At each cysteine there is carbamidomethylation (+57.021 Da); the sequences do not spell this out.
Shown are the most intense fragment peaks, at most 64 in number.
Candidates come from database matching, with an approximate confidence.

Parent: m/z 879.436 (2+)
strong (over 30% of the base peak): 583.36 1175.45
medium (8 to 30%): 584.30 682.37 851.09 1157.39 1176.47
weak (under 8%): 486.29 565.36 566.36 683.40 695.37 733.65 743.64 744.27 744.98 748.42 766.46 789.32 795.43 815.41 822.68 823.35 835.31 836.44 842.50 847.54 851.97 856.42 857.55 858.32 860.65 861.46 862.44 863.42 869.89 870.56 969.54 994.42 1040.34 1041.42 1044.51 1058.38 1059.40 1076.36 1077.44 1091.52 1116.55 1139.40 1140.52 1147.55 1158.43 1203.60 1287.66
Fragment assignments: y5 (583.36), y6 +V (682.37), y9 +SSL (969.54), b9 (1076.36), b10 +V (1175.45), b9-H2O (1058.38), b10-H2O (1157.39), prec-H2O 2+ (870.56), y5 13C (584.30), y6 13C (683.40), b9-H2O 13C (1059.40), b9 13C (1077.44), b10-H2O 13C (1158.43), b10 13C (1176.47)
Suggested sequence: EMMYSFSSLVPPTIR
Estimated probability: 99%
Alternative assignments: none close
Mods: none
Elemental formula: C79H124N18O23S2
Share of listed intensity explained: 73%
Bond coverage: 3 of 14
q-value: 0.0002
Observed mass: 1756.857 Da

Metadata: Recorded for this sample: run type: standard; material: synthetic tryptic peptide pool. Acquired on Orbitrap Fusion ETD with CID. Low-resolution MS/MS; allow 0.5 m/z on fragment masses. Source: synthetic peptides.